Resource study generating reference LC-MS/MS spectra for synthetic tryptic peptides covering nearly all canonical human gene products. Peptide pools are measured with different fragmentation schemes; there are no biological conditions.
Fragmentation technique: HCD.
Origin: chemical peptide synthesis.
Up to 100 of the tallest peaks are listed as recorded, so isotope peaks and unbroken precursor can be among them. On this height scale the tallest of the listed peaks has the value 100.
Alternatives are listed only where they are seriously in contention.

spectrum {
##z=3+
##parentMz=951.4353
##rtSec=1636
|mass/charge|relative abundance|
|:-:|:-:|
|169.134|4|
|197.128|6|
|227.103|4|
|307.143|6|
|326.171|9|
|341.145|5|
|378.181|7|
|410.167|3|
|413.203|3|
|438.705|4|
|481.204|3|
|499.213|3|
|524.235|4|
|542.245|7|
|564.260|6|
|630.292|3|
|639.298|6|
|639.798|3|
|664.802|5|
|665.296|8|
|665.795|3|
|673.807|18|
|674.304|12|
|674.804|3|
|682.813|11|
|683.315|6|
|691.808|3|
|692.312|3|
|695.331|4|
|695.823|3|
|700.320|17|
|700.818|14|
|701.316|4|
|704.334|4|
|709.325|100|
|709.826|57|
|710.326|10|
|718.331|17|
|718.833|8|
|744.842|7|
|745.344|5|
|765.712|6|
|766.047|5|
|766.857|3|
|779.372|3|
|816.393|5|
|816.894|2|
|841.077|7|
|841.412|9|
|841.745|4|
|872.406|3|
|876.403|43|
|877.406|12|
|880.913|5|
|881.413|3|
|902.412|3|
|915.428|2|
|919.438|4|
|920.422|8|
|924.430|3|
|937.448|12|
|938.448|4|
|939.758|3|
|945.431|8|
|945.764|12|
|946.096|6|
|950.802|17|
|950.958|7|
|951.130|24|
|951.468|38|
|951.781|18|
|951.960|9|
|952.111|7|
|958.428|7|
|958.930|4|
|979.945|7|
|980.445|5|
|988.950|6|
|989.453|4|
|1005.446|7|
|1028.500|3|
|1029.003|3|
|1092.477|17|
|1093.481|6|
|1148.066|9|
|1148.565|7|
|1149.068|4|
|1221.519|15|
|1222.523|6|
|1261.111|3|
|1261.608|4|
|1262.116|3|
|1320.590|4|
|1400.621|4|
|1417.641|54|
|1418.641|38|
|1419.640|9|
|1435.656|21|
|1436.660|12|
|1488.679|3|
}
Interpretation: QAGSGVHAAGTPENSAPVESEPSQWAC[+57.0215]K (99%)
Mods: carbamidomethylation on C27 | Chemical formula: C119H182N36O44S | Theoretical neutral mass: 2851.2831 Da | Precursor mass error: +0.3 ppm | Intensity explained: 76% | Observed mass: 2851.284 Da | Order not shown by the fragments: Q1-A9, G10-T11, P12-N14, P22-Q24, C27-K28
Annotation:
- 169.134: internal PV-CO
- 197.128: internal PV
- 227.103: internal PE
- 307.143: y2
- 326.171: internal PVE
- 341.145: internal PEN
- 378.181: y3
- 413.203: internal PVES
- 438.705: y7 2+
- 499.213: internal PENSA
- 542.245: internal PVESE
- 564.260: y4
- 630.292: b14-H2O 2+
- 639.298: b14 2+
- 639.798: b14 2+ 13C
- 673.807: b15-H2O 2+
- 674.304: b15-H2O 2+ 13C
- 674.804: b15-H2O 2+ 13C2
- 682.813: b15 2+
- 683.315: b15 2+ 13C
- 700.320: y12-H2O 2+
- 700.818: y12-H2O 2+ 13C
- 701.316: y12-H2O 2+ 13C2
- 709.325: y12 2+
- 709.826: y12 2+ 13C
- 710.326: y12 2+ 13C2
- 718.331: b16 2+
- 718.833: b16 2+ 13C
- 744.842: y13 2+
- 745.344: y13 2+ 13C
- 766.857: b17 2+
- 779.372: b9
- 816.393: b18 2+
- 816.894: b18 2+ 13C
- 872.406: b19-NH3 2+
- 876.403: y7
- 877.406: y7 13C
- 880.913: b19 2+
- 881.413: b19 2+ 13C
- 915.428: b20-H2O 2+
- 919.438: b11-H2O
- 920.422: b11-NH3
- 924.430: b20 2+
- 937.448: b11
- 938.448: b11 13C
- 945.431: precursor-H2O 3+
- 945.764: precursor-H2O 3+ 13C
- 946.096: precursor-H2O 3+ 13C2
- 958.428: y17 2+
- 958.930: y17 2+ 13C
- 979.945: b21-H2O 2+
- 980.445: b21-H2O 2+ 13C
- 988.950: b21 2+
- 989.453: b21 2+ 13C
- 1005.446: y8
- 1092.477: y9
- 1093.481: y9 13C
- 1221.519: y10
- 1222.523: y10 13C
- 1320.590: y11
- 1400.621: y12-NH3
- 1417.641: y12
- 1418.641: y12 13C
- 1419.640: y12 13C2
- 1435.656: b16
- 1436.660: b16 13C
- 1488.679: y13